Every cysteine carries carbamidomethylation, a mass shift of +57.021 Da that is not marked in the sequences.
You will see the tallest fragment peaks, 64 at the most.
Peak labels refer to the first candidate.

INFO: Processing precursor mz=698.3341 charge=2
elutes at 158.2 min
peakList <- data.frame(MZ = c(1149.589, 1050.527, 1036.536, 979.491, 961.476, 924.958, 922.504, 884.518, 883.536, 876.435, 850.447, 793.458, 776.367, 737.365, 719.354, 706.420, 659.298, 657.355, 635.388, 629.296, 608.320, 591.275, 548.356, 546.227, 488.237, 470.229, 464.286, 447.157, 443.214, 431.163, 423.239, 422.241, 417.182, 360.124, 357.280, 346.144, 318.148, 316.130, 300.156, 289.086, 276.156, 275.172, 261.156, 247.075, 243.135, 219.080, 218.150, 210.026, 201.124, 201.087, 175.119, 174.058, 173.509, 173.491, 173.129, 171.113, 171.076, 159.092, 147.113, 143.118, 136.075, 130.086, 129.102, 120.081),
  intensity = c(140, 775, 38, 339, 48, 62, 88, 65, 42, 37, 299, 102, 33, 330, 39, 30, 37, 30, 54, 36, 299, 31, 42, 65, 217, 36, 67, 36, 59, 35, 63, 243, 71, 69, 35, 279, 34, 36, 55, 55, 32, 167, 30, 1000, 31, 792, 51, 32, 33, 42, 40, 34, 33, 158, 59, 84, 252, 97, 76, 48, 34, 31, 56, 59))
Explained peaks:
ion	m/z
y1 +K	147.113
y2 +A	218.150
y3 +G	275.172
y4 +F	422.241
y5 +W	608.320
y6 +E	737.365
y7 +I	850.447
y8 +E	979.491
y9 +A	1050.527
y10 +V	1149.589
b2 +DM	247.075
b3 +V	346.144
b4 +A	417.182
b5 +E	546.227
y1-H2O	129.102
y1-NH3	130.086
y2-NH3	201.124
y6-H2O	719.354
y8-H2O	961.476
a2	219.080
a3	318.148
int. VA-CO	143.118
int. VA	171.113
int. AE	201.087
int. EI	243.135
int. VAE	300.156
int. EW	316.130
int. AEIE	443.214
Imm-F	120.081
Imm-W	159.092
Interpretation: DMVAEIEWFGAK [99%]
Mods: none; Chemical formula: C64H94N14O19S; Precursor mass error: -0.3 ppm; Share of listed intensity explained: 74%; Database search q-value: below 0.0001; Taxon: Mus musculus; Measured neutral mass: 1394.654 Da; Residues whose order the peaks leave open: D1-M2
Probable second peptide in the scan: TVSQSSAPVWEESASFLIR [z=3] - y1 175.119, y4 548.356, y5 635.388, y7 793.458, y8 922.504

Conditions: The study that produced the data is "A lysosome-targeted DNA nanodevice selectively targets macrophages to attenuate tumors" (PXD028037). Sample origin: Mus musculus. Digest: trypsin. MS/MS on Orbitrap Fusion Lumos, fragmentation by HCD.